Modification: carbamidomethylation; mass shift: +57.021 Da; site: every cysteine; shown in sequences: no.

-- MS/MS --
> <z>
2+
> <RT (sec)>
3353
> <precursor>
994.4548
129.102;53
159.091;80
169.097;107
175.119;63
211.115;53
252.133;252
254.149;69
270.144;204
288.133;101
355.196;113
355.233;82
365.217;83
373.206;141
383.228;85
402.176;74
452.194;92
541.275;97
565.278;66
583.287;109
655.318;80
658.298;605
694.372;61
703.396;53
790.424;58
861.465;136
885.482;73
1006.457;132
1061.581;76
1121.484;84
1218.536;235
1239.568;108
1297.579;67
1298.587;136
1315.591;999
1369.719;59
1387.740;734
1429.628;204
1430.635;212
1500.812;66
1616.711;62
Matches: {"ASITWNPPDNTGGMEIER": 0.90}
Mods: none
Chemical formula: C84H130N24O30S
Intensity explained: 54%
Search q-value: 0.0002
Protein: Hemicentin-1-like (LOC116303034, A0A6P8IMS7)
Residues the ladder does not order: A1-T4, N10-E17
Ion assignments: 175.119 y1, 1006.457 y9, 1121.484 y10, 1218.536 y11, 1315.591 y12, 658.298 y12 2+, 1429.628 y13, 373.206 b4, 1297.579 y12-H2O, 254.149 b3-H2O, 355.196 b4-H2O, 541.275 b5-H2O, 655.318 b6-H2O, 288.133 int(TW), 402.176 int(TWN), 159.091 immonium W, 1430.635 y13 isotope

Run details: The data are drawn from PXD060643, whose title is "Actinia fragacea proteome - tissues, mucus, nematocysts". The biological material was derived from Actinia fragacea. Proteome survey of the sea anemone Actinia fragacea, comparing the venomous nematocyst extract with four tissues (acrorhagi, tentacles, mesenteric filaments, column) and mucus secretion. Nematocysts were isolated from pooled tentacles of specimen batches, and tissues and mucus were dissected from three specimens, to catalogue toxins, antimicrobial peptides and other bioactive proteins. Recorded for this sample: material: nematocysts; extract: SDT buffer protein extract, trypsin digest. Enzyme used for proteolysis: trypsin. Run on Q Exactive HF.